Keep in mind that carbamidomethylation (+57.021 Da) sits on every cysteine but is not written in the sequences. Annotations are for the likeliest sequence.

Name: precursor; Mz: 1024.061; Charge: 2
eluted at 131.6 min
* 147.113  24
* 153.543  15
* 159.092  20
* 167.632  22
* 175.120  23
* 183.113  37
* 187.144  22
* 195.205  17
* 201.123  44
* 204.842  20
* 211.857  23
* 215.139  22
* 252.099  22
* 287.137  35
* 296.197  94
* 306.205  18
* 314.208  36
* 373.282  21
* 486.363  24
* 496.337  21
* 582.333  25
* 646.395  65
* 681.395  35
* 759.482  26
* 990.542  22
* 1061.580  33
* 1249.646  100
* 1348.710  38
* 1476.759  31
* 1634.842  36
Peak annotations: {"147.113": "y1 +K", "373.282": "y3 +LL", "486.363": "y4 +I", "646.395": "y5 +C", "759.482": "y6 +I", "990.542": "y8 +CA", "1061.580": "y9 +A", "1249.646": "y11 +GM", "1348.710": "y12 +V", "1476.759": "y14 +GA", "1634.842": "y16 +GT", "201.123": "b2 +VT", "314.208": "b3 +I", "183.113": "b2-H2O", "296.197": "b3-H2O", "681.395": "b8-H2O", "187.144": "internal-TI-CO", "215.139": "internal-TI", "287.137": "internal-GTGA"}
ID: VTIVGTGAVGMACAICILLK [almost certain, 99%]
Modified residues: only the fixed ones
Share of listed intensity explained: 77%
Backbone bonds with an ion: 13 of 19
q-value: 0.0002
Measured neutral mass: 2046.107 Da

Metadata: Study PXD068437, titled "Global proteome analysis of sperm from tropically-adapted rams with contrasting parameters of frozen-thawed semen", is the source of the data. The material is from Ovis aries. Sample details: strain: hair sheep. Digestion enzyme: trypsin. Instrument = Q Exactive Plus.